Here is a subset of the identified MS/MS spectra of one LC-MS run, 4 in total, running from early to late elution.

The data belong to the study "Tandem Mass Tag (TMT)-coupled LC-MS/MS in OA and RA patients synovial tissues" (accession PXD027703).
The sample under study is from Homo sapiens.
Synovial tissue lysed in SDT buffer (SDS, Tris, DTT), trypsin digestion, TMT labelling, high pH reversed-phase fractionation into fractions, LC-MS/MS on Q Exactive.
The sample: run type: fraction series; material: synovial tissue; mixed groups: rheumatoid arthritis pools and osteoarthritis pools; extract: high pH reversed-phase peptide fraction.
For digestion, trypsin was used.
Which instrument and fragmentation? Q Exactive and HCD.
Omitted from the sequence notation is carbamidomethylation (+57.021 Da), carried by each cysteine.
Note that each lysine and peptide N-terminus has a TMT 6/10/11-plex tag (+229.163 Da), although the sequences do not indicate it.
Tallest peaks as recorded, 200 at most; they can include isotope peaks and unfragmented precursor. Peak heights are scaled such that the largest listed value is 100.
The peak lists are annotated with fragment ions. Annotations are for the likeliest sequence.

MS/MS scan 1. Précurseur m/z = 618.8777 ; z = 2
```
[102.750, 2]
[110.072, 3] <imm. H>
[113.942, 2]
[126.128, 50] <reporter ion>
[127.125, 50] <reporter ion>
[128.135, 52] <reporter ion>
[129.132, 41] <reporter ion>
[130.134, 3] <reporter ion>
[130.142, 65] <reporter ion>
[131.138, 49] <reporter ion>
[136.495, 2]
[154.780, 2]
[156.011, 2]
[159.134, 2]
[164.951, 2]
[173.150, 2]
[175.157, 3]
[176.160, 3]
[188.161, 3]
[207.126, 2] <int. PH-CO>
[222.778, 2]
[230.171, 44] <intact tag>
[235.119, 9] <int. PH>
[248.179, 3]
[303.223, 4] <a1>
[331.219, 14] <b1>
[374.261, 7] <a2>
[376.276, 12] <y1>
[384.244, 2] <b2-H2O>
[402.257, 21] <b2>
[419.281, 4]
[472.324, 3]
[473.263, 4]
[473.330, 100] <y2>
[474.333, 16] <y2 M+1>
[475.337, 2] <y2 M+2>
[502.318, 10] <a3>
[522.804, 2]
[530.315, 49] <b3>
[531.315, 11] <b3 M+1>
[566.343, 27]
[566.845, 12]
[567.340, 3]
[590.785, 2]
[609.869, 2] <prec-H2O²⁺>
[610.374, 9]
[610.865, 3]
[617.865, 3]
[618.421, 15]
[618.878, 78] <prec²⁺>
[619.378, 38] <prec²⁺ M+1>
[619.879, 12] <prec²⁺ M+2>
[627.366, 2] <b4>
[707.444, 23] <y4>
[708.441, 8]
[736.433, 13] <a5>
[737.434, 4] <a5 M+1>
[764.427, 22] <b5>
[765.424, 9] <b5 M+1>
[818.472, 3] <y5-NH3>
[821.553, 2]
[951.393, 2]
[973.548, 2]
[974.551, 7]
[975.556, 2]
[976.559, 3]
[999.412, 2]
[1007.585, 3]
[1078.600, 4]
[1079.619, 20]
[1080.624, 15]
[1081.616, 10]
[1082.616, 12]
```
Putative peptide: TAQPHPK
Assignment confidence: 99%
Share of listed intensity explained: 80%

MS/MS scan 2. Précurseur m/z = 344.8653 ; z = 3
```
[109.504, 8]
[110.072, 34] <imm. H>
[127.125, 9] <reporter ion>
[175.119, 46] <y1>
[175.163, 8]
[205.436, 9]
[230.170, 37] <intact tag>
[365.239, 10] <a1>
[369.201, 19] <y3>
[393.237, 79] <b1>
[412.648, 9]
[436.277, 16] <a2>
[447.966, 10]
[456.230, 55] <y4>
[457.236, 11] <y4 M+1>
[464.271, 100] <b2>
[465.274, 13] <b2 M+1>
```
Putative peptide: YALSGHR
Assignment confidence: 98%
Share of listed intensity explained: 91%

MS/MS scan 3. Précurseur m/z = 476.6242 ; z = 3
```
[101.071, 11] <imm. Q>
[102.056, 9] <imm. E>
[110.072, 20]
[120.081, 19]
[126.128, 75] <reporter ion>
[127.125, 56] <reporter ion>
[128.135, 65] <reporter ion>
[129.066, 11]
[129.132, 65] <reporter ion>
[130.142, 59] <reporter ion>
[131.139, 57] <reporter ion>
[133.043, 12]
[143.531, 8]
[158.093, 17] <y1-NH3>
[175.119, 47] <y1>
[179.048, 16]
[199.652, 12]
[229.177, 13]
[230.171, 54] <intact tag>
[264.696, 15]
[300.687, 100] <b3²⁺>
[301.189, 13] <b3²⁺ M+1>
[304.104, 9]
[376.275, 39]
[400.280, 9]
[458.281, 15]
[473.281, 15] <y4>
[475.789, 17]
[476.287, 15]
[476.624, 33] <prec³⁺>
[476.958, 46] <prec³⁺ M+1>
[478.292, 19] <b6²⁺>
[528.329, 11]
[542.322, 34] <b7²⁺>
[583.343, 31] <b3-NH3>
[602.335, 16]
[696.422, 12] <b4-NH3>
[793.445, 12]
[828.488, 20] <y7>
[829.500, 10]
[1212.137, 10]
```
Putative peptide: RVDLLEQVAR
Assignment confidence: 98%
Share of listed intensity explained: 75%

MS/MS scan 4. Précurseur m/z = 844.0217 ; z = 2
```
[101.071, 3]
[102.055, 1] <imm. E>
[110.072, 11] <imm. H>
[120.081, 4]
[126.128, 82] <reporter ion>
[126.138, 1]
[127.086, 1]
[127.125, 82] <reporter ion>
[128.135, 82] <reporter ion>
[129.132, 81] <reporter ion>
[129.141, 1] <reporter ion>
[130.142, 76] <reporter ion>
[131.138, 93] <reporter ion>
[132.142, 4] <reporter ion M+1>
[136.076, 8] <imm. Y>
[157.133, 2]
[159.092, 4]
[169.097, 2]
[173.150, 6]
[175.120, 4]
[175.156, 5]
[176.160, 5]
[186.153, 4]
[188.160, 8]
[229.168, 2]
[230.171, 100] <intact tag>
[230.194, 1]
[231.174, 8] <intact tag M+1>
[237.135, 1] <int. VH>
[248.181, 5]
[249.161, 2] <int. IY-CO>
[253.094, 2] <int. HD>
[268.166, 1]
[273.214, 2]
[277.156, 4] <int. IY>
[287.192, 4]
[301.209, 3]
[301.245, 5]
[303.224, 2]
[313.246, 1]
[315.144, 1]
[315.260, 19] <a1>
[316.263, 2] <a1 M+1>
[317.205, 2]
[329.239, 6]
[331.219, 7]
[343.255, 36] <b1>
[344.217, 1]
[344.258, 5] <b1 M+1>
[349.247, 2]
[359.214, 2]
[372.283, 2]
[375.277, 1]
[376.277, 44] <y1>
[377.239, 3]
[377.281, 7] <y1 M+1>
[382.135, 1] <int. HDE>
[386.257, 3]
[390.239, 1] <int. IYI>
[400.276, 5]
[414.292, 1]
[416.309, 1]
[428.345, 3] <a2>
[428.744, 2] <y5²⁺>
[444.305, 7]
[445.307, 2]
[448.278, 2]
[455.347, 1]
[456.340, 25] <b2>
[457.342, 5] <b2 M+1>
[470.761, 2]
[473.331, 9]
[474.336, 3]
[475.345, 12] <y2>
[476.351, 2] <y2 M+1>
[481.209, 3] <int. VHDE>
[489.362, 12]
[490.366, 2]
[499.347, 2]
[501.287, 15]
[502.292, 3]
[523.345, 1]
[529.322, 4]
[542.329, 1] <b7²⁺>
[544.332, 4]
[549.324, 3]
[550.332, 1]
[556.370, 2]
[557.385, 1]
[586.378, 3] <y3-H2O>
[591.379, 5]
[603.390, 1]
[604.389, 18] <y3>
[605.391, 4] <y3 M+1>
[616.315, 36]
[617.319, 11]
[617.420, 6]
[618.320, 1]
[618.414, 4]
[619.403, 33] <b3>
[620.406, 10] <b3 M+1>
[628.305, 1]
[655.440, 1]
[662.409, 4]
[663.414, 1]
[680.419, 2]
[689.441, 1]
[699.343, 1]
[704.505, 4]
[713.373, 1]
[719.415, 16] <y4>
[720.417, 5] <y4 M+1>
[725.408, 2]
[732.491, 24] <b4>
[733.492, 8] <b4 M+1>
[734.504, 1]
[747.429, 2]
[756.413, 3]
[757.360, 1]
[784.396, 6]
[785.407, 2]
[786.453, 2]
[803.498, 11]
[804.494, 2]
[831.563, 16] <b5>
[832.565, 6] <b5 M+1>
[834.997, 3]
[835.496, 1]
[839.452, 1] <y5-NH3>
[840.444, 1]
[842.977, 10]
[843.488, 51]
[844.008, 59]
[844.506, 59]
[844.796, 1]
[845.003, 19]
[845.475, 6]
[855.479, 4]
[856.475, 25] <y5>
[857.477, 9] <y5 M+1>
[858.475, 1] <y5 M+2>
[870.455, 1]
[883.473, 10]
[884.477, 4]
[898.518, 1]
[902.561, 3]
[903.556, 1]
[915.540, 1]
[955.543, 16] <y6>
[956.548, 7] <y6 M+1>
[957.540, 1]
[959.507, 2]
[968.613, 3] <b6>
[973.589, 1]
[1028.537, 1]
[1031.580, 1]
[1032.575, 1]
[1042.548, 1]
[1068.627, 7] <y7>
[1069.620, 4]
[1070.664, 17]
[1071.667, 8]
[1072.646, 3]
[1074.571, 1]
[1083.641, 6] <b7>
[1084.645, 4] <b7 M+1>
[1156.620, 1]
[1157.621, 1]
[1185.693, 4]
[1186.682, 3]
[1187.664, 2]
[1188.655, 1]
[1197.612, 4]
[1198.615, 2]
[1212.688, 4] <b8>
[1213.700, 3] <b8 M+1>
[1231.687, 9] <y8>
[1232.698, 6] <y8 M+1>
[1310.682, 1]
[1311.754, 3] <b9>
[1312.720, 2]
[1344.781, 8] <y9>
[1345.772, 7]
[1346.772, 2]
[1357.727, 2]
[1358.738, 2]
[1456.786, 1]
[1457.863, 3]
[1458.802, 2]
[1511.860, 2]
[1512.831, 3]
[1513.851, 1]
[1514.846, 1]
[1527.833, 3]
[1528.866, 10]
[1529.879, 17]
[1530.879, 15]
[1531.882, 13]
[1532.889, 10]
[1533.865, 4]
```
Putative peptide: IIYIVHDEVK
Assignment confidence: 90%
Share of listed intensity explained: 60%